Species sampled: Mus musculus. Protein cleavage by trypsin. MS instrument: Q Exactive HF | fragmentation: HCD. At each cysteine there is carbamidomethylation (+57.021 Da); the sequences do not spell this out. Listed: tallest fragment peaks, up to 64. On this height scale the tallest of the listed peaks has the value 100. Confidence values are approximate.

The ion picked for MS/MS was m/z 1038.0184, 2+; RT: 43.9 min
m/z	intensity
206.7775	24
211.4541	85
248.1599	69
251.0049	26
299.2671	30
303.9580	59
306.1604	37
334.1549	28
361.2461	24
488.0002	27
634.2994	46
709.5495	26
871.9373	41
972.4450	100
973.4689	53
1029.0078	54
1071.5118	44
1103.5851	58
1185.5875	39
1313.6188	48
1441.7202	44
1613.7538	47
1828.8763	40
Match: WFKGDKELVSGGSCYITK, 0.90
Modifications: only the fixed ones
Molecular formula: C94H143N23O28S
Monoisotopic mass: 2074.0194 Da
Error: +1.4 ppm
Share of listed intensity explained: 57%
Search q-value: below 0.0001
From protein: Titin (Ttn, A2ASS6)
Protein positions: 5127-5144
Taxon: Mus musculus
Precursor neutral mass: 2074.022 Da
Stretches of unproven order: W1-F2, G4-D5, E7-L8, S10-Y15, T17-K18
Peak assignments:
248.1599  y2+
306.1604  a2+
334.1549  b2+
361.2461  y3+
634.2994  b5+
972.4450  y9+
1029.0078  precursor-H2O++
1071.5118  y10+
1103.5851  b9+
1313.6188  y12+
1441.7202  y13+
1613.7538  y15+